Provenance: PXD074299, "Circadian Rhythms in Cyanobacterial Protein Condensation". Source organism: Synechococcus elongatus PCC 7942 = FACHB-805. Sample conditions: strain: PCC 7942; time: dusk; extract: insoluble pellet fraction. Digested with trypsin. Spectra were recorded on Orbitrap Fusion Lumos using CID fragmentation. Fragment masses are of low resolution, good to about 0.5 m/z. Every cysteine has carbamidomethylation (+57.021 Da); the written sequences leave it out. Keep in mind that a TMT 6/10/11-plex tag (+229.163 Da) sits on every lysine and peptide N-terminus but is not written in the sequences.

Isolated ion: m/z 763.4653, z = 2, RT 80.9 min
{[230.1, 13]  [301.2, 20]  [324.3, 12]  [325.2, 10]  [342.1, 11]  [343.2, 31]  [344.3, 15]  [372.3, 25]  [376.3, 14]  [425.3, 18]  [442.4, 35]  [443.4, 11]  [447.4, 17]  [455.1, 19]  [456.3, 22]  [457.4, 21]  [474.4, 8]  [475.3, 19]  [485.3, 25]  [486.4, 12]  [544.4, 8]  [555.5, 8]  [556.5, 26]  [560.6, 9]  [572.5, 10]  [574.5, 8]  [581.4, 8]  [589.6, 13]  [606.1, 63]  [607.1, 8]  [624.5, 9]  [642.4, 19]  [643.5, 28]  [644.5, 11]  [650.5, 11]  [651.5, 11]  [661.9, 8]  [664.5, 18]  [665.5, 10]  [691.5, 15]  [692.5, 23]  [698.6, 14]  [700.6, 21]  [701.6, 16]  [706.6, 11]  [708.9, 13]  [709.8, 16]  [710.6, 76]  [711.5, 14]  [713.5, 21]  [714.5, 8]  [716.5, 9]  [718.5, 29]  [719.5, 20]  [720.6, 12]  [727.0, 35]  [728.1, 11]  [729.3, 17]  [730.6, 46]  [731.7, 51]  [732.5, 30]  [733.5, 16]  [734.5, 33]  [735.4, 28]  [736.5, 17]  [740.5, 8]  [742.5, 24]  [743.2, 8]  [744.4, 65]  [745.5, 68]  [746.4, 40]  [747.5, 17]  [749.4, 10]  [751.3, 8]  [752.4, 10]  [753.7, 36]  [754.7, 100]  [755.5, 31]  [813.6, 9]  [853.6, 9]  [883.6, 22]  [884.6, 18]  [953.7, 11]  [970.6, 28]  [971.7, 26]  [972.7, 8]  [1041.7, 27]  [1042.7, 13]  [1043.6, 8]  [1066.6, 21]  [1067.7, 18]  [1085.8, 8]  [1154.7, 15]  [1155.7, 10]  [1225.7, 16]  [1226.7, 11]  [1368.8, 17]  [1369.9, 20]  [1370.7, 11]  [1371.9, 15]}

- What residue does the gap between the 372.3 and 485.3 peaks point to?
  Peak-to-peak difference 113.0; matches leucine or isoleucine (L/I), residue mass 113.1.

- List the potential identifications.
    AALASGLASIPGLR 99%

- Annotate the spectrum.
  442.4: y4, 555.5: y5, 642.4: y6, 713.5: y7, 883.6: y9, 970.6: y10, 1041.7: y11, 1154.7: y12, 1225.7: y13, 301.2: b1, 372.3: b2, 485.3: b3, 556.5: b4, 643.5: b5, 700.6: b6, 813.6: b7, 624.5: y6-H2O, 953.7: b9-H2O or y10-NH3, 754.7: precursor-H2O++, 443.4: y4 iso1, 644.5: b5 iso1, 714.5: y7 iso1, 1042.7: y11 iso1, 1155.7: y12 iso1, 1226.7: y13 iso1